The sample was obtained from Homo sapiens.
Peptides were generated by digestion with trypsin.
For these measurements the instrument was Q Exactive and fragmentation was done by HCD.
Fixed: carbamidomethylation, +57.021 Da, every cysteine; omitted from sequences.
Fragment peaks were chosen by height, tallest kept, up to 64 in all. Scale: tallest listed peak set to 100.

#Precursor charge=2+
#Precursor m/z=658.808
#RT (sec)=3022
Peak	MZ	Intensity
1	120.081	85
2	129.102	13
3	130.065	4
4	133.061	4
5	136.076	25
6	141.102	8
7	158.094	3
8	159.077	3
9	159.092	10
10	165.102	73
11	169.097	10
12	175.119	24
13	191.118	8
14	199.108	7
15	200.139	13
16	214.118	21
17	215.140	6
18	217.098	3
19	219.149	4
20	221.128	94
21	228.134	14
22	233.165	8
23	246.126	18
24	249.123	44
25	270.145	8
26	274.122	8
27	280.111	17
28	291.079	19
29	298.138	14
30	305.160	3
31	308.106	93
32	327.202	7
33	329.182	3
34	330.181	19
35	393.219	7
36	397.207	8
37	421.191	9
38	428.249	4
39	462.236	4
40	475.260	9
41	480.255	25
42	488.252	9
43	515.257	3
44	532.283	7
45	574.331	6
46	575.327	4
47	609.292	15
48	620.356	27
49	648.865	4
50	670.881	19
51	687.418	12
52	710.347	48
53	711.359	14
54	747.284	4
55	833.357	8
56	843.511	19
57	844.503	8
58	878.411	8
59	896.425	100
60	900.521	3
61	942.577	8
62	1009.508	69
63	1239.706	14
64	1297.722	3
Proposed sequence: FCIWTESAFR - confident
Modifications: only the fixed ones
Formula: C61H85N15O16S
Monoisotopic mass: 1315.6019 Da
Share of listed intensity explained: 47%
Bond coverage: 7 of 9
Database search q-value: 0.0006
Source protein: Large ribosomal subunit protein uL4 (RPL4, P36578)
Location: 249-258
Residues whose order the peaks leave open: F1-C2, A8-F9
Fragment annotation:
| m/z | ion |
|---|---|
| 120.081 | F immonium |
| 158.094 | y1-NH3 |
| 159.077 | internal SA |
| 159.092 | W immonium |
| 175.119 | y1 |
| 246.126 | internal CI-CO |
| 274.122 | internal CI |
| 280.111 | a2 |
| 305.160 | y2-NH3 |
| 308.106 | b2 |
| 393.219 | y3 |
| 421.191 | b3 |
| 480.255 | y4 |
| 609.292 | y5 |
| 710.347 | y6 |
| 878.411 | y7-H2O |
| 896.425 | y7 |
| 1009.508 | y8 |